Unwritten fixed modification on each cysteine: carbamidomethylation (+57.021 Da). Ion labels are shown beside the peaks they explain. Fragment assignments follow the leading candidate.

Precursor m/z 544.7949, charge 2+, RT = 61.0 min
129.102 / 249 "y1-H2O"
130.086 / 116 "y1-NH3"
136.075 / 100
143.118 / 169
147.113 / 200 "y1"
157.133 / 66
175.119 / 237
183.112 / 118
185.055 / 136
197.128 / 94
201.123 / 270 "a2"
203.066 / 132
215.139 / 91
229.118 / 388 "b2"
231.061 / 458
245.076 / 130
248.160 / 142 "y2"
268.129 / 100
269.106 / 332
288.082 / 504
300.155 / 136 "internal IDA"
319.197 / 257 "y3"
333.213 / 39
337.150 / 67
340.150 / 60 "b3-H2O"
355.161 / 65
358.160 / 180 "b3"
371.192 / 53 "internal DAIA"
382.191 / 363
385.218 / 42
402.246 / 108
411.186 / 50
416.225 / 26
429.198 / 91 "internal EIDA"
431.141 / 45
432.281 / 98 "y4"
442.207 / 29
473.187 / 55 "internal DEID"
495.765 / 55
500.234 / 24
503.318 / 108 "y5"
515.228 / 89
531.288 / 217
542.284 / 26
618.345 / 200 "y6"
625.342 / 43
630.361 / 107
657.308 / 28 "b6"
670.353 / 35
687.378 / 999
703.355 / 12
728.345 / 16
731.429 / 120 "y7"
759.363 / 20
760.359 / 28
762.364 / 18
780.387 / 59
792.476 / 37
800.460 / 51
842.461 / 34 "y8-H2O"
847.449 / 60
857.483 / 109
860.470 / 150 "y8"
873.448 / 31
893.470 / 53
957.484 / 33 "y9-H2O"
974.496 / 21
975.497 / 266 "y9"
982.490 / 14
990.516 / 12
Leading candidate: IDEIDAIATK
Estimated probability: 99%
PTMs: none; Calculated mass: 1087.5761 Da; Error: -0.8 ppm; Explained intensity: 36%; Precursor neutral mass: 1087.575 Da; Residues whose order the peaks leave open: none

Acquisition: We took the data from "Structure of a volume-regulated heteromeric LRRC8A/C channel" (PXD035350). Species in the dataset: Homo sapiens and Mus musculus. Peptides were generated by digestion with trypsin. MS/MS acquired on Orbitrap Exploris 480.